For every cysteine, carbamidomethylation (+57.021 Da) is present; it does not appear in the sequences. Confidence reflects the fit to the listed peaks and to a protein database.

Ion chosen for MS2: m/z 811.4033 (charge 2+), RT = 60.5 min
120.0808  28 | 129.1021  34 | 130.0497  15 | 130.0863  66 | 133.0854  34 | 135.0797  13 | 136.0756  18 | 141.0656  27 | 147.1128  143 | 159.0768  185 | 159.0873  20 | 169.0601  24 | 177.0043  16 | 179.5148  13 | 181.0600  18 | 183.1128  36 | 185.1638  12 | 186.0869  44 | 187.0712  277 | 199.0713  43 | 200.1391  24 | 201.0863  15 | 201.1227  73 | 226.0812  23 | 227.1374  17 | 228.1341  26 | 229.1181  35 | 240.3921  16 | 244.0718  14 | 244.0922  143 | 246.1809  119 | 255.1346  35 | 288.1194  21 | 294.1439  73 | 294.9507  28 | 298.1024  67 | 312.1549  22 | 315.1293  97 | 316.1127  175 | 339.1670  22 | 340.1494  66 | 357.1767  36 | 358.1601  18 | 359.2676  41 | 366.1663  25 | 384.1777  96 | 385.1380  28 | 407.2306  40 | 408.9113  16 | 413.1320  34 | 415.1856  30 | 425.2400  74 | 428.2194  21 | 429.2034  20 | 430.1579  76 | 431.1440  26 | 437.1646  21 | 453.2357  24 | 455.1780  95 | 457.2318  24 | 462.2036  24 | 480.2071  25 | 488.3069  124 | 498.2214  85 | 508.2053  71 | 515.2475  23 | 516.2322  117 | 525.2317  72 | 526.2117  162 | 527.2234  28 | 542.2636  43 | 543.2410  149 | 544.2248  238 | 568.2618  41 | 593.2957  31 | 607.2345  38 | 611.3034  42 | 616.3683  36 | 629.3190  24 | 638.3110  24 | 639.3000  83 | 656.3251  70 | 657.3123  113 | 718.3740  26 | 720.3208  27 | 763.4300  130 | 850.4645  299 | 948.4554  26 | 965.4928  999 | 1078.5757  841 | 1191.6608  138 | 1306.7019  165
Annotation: 120.0808 -> Imm-F | 129.1021 -> y1-H2O | 130.0863 -> y1-NH3 | 147.1128 -> y1 | 159.0768 -> a2 | 169.0601 -> b2-H2O | 187.0712 -> b2 | 200.1391 -> internal NL-CO | 201.0863 -> internal AE | 201.1227 -> internal ID-CO | 226.0812 -> internal EN-H2O | 228.1341 -> internal NL | 229.1181 -> internal ID | 244.0922 -> internal EN | 246.1809 -> y2 | 288.1194 -> a3 | 298.1024 -> b3-H2O | 315.1293 -> internal AEN | 316.1127 -> b3 | 339.1670 -> internal ENL-H2O | 357.1767 -> internal ENL | 359.2676 -> y3 | 413.1320 -> b4-NH3 | 430.1579 -> b4 | 488.3069 -> y4 | 515.2475 -> a5 | 525.2317 -> b5-H2O | 526.2117 -> b5-NH3 | 543.2410 -> b5 | 616.3683 -> y5 | 638.3110 -> b6-H2O | 639.3000 -> b6-NH3 | 656.3251 -> b6 | 763.4300 -> y6 | 850.4645 -> y7 | 965.4928 -> y8 | 1078.5757 -> y9 | 1191.6608 -> y10
Candidate: DAENLIDSFQEIVK via the M+1 peak
Certainty: 45%
Not ruled out: DAEN[Deamidated]LIDSFQEIVK (prob. 45%)
The 1 Da shift has two readings: isotope or deamidation.
Protein: Progonadoliberin-1 (GNRH1, P01148); Species: Homo sapiens

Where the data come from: Sample from Homo sapiens. The digestion used trypsin. Tandem mass spectra were obtained by HCD.